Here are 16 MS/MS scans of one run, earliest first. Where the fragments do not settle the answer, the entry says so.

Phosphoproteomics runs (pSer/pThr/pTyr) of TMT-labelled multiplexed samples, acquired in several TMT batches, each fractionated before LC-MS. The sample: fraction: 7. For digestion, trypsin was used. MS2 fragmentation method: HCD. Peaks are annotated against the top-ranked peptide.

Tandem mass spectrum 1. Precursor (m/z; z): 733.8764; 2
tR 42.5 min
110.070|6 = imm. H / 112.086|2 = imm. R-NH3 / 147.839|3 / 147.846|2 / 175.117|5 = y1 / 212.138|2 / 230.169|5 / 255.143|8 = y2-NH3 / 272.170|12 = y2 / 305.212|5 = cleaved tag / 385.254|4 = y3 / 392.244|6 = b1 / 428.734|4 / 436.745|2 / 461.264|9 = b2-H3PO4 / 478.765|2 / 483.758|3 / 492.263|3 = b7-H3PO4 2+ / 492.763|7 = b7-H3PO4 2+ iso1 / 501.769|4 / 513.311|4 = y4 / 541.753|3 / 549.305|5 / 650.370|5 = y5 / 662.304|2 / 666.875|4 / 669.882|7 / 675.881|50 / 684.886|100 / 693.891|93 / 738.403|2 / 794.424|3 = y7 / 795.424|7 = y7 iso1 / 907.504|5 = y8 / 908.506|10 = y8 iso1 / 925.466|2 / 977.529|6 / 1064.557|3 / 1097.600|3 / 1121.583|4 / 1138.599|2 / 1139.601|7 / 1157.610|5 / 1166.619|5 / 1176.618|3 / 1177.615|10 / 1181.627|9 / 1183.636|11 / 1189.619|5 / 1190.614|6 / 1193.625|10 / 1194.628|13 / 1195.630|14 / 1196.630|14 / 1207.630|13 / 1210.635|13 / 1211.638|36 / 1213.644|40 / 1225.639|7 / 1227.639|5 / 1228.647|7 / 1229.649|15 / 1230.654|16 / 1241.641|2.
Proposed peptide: [TMTpro]-SS[Phospho]LGSHQLPR selected as M+1 (prob. 80%); [TMTpro]-S[Phospho]SLGSHQLPR selected as M+1 (prob. 10%)
Localization is not certain.

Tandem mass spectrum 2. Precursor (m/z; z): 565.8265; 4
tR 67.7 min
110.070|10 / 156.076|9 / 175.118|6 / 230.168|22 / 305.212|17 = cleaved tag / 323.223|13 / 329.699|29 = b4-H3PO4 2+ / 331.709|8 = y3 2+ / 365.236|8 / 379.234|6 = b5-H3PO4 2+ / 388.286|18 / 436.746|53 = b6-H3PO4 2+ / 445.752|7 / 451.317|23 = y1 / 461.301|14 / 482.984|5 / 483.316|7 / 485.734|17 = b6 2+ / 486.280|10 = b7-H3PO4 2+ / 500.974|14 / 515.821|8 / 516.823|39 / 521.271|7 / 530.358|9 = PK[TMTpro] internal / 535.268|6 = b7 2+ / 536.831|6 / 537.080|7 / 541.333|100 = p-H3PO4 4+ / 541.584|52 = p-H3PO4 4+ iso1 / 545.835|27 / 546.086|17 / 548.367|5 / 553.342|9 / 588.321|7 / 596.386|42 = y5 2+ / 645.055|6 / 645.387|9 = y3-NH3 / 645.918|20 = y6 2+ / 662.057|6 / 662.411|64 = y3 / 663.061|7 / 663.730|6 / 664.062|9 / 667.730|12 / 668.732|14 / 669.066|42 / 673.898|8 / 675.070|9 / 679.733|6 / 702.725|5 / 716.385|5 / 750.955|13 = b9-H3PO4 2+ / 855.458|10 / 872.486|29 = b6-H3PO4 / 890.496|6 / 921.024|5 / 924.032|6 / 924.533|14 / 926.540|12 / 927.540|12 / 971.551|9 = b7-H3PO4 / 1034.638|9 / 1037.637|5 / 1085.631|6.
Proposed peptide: [TMTpro]-RAGS[Phospho]VDVPK[TMTpro]PNK[TMTpro] (prob. 98%)
Calculated mass: 2259.2922 Da
Backbone bonds with an ion: 4 of 11

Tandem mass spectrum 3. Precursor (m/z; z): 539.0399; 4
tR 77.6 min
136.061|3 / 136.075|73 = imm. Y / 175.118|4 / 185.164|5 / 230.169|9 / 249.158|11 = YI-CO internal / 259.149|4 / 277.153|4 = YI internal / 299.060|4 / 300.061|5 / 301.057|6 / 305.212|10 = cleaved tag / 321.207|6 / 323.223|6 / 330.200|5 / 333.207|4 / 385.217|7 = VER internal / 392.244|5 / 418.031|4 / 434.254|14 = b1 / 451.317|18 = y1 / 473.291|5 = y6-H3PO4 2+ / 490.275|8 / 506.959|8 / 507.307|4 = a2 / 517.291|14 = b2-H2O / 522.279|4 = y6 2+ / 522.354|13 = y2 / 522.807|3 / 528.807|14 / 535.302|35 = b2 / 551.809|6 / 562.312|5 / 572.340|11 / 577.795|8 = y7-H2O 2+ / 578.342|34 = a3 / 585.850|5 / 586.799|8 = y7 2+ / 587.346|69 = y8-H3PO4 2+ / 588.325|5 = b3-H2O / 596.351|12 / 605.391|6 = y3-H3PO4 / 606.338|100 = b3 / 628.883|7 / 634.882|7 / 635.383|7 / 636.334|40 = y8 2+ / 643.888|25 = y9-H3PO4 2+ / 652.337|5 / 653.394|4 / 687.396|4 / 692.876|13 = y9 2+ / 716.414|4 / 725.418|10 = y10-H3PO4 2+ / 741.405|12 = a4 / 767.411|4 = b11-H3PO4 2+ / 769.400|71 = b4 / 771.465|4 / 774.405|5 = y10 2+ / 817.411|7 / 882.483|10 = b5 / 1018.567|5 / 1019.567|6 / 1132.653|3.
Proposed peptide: [TMTpro]-ETAYIVERPST[Phospho]AK[TMTpro] (prob. 65%); [TMTpro]-ETAYIVERPS[Phospho]TAK[TMTpro] (prob. 30%)
Localization is not certain.

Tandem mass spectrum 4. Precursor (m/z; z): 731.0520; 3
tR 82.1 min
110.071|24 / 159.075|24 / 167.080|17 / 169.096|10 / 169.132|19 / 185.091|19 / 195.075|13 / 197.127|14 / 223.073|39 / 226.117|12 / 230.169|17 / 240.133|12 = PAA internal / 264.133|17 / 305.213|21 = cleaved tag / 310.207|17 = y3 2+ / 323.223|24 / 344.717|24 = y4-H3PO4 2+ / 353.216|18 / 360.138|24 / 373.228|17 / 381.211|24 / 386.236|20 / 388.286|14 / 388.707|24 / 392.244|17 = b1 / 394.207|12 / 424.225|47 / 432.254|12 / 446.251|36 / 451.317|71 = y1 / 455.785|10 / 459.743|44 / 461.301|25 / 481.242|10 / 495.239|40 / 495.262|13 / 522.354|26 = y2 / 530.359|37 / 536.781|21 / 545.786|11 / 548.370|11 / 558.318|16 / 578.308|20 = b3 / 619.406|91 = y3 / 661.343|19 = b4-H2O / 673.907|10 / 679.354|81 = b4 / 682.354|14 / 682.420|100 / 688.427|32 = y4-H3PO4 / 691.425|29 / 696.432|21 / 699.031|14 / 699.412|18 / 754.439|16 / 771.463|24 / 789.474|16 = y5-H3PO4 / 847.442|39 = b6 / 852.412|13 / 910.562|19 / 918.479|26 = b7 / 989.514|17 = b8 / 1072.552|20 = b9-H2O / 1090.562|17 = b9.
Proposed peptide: [TMTpro]-SGETPAAATLTTS[Phospho]PAK[TMTpro] (prob. 98%)
Calculated mass: 2190.1430 Da
Backbone bonds with an ion: 10 of 15

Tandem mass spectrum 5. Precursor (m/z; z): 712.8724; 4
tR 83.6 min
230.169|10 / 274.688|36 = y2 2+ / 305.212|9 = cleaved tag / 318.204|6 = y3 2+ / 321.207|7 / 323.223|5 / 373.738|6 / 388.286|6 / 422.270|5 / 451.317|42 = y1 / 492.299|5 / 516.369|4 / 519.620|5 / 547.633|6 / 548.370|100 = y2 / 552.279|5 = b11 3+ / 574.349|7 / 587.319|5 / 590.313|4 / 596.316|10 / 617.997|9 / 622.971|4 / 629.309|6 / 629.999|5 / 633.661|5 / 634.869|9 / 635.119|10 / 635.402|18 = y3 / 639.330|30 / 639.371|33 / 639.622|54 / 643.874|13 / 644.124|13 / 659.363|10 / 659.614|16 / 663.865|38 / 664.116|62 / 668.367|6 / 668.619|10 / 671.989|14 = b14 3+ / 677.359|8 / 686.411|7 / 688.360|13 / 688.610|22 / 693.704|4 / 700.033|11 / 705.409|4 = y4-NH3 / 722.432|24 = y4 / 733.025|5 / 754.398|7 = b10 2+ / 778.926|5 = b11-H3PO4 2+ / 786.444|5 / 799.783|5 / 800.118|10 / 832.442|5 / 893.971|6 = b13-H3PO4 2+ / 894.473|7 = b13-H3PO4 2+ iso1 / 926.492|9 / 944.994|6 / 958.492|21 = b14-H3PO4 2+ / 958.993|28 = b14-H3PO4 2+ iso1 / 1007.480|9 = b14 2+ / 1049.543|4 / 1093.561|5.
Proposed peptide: [TMTpro]-SRSERPPT[Phospho]VLM[Oxidation]TEELSSPK[TMTpro] (prob. 45%); [TMTpro]-SRS[Phospho]ERPPTVLM[Oxidation]TEELSSPK[TMTpro] (prob. 25%); [TMTpro]-S[Phospho]RSERPPTVLM[Oxidation]TEELSSPK[TMTpro] (prob. 10%)
Localization is not certain.

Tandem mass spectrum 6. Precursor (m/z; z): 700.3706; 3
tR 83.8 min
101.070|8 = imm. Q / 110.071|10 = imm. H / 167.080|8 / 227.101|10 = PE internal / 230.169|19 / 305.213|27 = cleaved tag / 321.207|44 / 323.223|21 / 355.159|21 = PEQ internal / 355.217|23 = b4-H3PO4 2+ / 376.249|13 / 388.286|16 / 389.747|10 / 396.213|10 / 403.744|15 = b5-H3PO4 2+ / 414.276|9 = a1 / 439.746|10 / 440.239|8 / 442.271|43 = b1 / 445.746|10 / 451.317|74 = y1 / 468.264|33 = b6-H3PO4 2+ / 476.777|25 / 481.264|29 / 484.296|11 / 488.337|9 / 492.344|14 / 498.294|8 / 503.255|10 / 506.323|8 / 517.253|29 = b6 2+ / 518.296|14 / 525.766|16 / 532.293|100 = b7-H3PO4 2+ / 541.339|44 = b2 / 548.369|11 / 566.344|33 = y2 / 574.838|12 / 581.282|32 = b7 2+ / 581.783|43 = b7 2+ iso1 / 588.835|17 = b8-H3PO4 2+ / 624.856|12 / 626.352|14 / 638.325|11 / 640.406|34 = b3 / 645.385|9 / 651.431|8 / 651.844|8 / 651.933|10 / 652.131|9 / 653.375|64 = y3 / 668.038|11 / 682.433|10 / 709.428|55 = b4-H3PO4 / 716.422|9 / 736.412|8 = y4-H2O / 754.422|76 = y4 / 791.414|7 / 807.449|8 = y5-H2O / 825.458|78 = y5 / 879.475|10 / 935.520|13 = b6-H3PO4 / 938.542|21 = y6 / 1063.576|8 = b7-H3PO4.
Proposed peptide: [TMTpro]-HVVS[Phospho]PEQIATSDK[TMTpro] (prob. 99%)
Calculated mass: 2098.0957 Da
Backbone bonds with an ion: 10 of 12

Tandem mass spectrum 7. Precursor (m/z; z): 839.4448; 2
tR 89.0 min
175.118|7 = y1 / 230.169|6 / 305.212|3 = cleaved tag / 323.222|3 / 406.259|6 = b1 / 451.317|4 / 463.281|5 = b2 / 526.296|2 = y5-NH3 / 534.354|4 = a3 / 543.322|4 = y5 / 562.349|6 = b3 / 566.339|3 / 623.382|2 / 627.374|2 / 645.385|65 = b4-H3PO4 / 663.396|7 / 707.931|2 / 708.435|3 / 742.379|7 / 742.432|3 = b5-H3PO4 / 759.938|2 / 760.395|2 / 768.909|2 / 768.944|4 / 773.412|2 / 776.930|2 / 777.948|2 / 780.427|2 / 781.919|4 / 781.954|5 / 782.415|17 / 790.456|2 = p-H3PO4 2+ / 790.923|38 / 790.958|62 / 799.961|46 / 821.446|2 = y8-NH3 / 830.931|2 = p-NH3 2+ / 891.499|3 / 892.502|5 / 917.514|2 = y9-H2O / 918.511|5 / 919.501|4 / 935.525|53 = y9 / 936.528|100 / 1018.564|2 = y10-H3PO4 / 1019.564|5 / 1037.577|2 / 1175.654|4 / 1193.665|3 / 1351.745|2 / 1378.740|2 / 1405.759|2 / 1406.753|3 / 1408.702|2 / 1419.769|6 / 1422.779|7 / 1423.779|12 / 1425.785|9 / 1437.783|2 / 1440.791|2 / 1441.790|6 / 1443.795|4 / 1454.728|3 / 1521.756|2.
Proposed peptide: [TMTpro]-TGVT[Phospho]PPPTPLGTR (prob. 99%)
Calculated mass: 1676.8823 Da
Backbone bonds with an ion: 6 of 12

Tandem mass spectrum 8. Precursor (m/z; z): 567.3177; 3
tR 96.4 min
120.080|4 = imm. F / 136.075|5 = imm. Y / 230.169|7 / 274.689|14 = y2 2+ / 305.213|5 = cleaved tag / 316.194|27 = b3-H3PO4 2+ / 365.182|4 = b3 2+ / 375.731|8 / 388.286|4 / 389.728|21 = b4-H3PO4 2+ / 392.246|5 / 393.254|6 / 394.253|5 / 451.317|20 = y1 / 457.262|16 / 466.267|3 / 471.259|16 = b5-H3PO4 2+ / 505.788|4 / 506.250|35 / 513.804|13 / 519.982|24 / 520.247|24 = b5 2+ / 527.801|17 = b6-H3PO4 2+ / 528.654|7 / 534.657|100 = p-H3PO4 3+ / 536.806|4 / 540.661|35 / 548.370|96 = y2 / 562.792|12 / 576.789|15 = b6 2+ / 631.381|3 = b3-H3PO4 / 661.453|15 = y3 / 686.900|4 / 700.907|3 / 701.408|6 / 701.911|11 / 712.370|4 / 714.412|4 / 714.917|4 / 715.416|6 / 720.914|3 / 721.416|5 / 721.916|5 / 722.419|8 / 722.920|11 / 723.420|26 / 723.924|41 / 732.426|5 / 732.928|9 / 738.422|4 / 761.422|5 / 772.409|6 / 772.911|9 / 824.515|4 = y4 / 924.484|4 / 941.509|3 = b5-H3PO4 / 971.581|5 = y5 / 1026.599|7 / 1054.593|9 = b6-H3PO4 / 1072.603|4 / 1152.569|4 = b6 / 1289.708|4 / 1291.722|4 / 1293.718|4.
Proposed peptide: [TMTpro]-RTS[Phospho]FYLPK[TMTpro] (prob. 80%); [TMTpro]-RT[Phospho]SFYLPK[TMTpro] (prob. 15%)
Localization is not certain.

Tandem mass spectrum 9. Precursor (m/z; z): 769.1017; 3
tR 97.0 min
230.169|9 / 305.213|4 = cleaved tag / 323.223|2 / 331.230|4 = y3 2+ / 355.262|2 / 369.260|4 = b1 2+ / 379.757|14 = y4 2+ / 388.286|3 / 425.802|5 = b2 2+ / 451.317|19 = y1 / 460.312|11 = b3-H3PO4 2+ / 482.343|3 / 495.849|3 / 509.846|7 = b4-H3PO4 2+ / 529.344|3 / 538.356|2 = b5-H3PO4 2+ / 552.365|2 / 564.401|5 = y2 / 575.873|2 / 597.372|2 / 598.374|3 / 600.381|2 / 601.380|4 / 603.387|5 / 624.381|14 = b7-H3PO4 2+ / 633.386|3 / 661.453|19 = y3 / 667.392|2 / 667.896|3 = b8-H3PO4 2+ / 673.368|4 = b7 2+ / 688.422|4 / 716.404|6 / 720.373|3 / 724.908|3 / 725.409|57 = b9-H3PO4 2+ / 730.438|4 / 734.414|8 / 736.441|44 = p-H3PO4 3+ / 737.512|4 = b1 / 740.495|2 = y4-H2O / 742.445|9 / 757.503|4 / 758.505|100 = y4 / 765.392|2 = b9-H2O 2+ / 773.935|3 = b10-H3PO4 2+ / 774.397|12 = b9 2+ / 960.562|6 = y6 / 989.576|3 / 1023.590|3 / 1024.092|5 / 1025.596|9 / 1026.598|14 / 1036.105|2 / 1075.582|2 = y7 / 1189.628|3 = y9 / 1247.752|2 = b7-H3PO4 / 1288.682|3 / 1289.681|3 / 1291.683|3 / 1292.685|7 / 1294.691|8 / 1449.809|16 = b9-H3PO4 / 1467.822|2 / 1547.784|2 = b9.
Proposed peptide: [TMTpro]-K[TMTpro]LS[Phospho]VGGDSDPPLK[TMTpro] (prob. 99%)
Calculated mass: 2304.2912 Da
Backbone bonds with an ion: 9 of 12

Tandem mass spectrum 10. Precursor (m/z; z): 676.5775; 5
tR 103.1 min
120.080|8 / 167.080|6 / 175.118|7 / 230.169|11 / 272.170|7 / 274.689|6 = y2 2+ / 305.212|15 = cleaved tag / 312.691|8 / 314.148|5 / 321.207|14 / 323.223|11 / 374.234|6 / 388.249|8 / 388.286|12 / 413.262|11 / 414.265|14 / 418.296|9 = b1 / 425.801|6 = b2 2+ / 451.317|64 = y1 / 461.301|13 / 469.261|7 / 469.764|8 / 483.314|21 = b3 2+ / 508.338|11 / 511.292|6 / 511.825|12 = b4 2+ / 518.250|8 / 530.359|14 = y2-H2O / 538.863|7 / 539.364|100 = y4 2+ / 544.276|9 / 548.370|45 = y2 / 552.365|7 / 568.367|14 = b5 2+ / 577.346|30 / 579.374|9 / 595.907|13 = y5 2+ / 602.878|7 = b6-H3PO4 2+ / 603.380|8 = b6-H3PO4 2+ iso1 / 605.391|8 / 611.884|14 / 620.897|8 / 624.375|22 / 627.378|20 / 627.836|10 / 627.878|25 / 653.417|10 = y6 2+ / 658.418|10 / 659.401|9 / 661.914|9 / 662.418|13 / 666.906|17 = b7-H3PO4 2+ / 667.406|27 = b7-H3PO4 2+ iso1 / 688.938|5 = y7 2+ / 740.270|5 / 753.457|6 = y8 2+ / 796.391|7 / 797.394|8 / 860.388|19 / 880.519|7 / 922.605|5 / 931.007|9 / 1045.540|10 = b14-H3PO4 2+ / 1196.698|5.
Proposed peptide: [TMTpro]-LK[TMTpro]N[Deamidated]GLS[Phospho]QPSEEEADIPK[TMTpro]PK[TMTpro] selected as M+1 (prob. 90%)
Calculated mass: 3376.8637 Da
Backbone bonds with an ion: 12 of 18

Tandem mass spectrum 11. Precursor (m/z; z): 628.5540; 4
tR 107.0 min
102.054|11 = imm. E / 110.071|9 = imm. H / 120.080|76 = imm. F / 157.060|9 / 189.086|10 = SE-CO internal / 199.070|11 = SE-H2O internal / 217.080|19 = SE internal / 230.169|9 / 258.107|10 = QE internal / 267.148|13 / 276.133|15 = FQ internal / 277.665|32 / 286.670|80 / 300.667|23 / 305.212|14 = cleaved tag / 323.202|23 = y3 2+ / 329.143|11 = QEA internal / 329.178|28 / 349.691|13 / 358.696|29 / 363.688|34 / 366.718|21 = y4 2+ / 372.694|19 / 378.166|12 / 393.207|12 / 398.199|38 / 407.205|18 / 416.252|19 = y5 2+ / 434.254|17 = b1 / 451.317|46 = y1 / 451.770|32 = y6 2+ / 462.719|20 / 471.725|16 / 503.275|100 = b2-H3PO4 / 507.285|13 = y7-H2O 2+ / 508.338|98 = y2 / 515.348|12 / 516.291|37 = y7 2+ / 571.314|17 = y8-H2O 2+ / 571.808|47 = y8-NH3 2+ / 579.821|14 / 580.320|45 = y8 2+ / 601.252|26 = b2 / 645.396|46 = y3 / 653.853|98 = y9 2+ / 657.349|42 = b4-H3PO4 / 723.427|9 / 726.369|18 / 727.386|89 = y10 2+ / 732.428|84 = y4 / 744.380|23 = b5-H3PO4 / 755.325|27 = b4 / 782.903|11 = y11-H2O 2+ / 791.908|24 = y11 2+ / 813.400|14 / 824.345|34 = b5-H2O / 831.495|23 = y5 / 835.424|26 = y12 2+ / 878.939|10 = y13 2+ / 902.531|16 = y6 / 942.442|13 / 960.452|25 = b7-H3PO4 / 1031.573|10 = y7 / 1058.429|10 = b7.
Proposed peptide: [TMTpro]-ES[Phospho]PGSSEFFQEAVSHGK[TMTpro] (prob. 99%)
Calculated mass: 2510.1976 Da
Backbone bonds with an ion: 15 of 16

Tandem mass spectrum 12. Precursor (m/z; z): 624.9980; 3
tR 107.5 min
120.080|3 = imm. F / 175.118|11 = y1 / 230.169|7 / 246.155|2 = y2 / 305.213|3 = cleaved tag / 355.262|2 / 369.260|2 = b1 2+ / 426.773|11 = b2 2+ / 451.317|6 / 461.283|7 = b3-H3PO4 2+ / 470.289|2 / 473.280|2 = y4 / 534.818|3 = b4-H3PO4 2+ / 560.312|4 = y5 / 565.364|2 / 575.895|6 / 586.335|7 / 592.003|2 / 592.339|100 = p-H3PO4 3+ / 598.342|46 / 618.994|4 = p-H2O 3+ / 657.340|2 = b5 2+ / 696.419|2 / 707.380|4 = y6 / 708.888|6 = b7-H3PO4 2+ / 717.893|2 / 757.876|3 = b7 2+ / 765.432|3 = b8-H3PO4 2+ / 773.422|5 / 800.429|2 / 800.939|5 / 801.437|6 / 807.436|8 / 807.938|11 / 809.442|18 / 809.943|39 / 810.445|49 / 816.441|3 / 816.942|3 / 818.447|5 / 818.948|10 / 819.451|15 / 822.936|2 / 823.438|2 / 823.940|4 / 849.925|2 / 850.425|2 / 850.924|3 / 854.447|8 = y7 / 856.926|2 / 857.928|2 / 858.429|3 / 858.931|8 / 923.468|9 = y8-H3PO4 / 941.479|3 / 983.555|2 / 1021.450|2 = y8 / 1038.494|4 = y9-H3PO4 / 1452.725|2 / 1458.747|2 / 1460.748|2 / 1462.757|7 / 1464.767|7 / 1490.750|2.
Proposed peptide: [TMTpro]-K[TMTpro]DS[Phospho]FFSNIAR (prob. 99%)
Calculated mass: 1871.9792 Da
Backbone bonds with an ion: 9 of 9

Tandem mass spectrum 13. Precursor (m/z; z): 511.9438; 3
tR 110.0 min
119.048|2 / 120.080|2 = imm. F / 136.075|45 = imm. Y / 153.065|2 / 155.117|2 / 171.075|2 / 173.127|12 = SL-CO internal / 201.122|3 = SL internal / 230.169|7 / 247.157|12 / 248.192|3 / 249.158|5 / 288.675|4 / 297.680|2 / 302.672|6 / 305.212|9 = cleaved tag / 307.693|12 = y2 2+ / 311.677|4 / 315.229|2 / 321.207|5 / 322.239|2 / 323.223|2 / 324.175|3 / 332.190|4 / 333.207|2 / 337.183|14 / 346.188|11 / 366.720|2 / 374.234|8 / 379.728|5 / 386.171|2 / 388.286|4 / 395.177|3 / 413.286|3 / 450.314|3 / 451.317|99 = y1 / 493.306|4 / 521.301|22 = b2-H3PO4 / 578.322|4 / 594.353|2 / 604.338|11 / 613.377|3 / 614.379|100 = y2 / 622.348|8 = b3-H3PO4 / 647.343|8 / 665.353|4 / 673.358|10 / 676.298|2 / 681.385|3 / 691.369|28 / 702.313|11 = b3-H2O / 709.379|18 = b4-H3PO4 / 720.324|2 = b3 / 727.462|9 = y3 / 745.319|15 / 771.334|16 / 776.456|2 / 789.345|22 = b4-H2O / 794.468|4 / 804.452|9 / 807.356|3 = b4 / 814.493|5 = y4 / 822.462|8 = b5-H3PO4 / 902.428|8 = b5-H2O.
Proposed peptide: [TMTpro]-S[Phospho]FTSLYK[TMTpro] (prob. 98%)
Calculated mass: 1532.8137 Da
Backbone bonds with an ion: 4 of 6

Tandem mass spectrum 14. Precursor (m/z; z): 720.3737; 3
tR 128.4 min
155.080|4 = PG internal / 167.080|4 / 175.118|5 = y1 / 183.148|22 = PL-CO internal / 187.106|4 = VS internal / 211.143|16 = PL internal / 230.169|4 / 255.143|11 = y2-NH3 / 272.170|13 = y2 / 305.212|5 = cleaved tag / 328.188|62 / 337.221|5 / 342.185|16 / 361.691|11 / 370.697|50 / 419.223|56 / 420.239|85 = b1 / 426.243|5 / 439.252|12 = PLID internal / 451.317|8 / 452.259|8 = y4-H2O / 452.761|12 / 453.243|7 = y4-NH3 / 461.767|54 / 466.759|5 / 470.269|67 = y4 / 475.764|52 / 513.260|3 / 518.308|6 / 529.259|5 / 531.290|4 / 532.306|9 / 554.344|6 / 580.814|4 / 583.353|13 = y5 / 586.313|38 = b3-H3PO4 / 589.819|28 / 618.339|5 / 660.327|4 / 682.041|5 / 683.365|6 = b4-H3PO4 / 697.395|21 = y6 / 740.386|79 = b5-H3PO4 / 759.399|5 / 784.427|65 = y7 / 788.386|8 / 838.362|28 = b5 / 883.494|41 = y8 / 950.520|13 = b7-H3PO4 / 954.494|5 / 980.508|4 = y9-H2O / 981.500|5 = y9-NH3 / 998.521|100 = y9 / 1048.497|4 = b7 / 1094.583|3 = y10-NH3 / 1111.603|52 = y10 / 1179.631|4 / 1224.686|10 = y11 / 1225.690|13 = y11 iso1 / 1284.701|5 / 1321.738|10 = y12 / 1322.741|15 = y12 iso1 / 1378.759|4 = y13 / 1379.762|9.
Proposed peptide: [TMTpro]-DPS[Phospho]PGPLIDVSNIPTPR (prob. 98%)
Calculated mass: 2158.0996 Da
Backbone bonds with an ion: 13 of 16

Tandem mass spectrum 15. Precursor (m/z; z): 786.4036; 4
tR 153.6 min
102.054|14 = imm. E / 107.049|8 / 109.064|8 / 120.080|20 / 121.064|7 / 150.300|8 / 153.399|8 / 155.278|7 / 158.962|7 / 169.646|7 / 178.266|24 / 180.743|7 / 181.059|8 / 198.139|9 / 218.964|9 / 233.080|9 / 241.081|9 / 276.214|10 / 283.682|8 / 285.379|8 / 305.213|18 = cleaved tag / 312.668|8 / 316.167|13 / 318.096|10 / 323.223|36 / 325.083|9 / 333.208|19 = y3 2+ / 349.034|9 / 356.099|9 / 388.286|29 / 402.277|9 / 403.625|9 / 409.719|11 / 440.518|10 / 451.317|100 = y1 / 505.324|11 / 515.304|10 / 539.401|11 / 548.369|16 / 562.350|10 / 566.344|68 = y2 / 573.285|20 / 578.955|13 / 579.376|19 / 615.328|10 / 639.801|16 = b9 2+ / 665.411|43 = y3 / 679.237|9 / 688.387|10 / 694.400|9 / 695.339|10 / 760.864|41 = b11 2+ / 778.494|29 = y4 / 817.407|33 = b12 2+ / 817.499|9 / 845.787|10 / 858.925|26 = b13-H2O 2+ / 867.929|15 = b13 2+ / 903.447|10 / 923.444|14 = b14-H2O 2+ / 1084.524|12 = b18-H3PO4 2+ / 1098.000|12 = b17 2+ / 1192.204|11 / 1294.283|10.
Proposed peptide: [TMTpro]-GSS[Phospho]PDVHTLLEITEESDAVLVDK[TMTpro] (prob. 70%); [TMTpro]-GS[Phospho]SPDVHTLLEITEESDAVLVDK[TMTpro] (prob. 10%)
Localization is not certain.

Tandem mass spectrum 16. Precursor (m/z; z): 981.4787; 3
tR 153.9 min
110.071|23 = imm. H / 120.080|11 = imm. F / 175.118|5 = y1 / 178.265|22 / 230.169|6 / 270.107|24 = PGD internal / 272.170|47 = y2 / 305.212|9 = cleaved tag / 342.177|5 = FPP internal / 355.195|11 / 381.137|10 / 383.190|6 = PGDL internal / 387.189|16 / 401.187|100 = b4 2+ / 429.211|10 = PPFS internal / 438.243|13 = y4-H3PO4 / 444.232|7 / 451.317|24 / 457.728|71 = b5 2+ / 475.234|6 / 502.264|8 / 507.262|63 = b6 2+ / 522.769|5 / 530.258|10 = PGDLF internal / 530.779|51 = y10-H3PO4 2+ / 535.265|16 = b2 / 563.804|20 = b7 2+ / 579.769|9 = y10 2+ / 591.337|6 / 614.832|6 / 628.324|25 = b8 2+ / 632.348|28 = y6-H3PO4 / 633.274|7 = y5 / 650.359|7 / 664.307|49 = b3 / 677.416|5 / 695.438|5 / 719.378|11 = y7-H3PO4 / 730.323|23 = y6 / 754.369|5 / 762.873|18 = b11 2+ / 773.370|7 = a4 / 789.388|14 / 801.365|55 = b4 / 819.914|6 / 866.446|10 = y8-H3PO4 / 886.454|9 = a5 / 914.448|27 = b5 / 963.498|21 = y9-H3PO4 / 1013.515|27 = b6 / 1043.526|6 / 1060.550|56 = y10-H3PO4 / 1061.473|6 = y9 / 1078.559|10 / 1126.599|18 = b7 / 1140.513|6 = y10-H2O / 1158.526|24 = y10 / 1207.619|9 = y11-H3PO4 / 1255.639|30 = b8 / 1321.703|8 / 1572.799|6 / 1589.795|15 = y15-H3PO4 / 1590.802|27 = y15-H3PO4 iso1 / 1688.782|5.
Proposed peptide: [TMTpro]-DDEHIVLEPGDLFPPFSPPPS[Phospho]PR (prob. 98%)
Calculated mass: 2941.4224 Da
Backbone bonds with an ion: 14 of 22